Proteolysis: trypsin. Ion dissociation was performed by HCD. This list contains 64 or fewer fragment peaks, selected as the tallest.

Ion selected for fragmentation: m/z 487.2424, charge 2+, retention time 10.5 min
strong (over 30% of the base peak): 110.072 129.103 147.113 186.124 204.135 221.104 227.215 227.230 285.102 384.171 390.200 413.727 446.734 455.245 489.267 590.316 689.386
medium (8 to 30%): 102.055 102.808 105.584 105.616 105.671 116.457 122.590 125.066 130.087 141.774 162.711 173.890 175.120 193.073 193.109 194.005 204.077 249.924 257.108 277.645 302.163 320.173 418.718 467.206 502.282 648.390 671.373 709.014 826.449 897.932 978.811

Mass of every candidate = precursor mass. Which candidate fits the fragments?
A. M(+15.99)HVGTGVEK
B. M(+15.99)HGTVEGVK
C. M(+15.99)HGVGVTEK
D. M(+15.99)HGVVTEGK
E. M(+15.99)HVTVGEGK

Option E: M(+15.99)HVTVGEGK.

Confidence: 99%
Peak labels:
y1: 147.113
y2: 204.135
y4: 390.200
y5: 489.267
y6: 590.316
y7: 689.386
y8: 826.449
y8++: 413.727
b2: 285.102
b3: 384.171
y1-H2O: 129.103
y1-NH3: 130.087
y2-H2O: 186.124
y7-H2O: 671.373
b2-CH4SO: 221.104
b3-CH4SO: 320.173
b4-H2O: 467.206
a2: 257.108
prec-CH4SO++: 455.245
Imm-E: 102.055
Imm-H: 110.072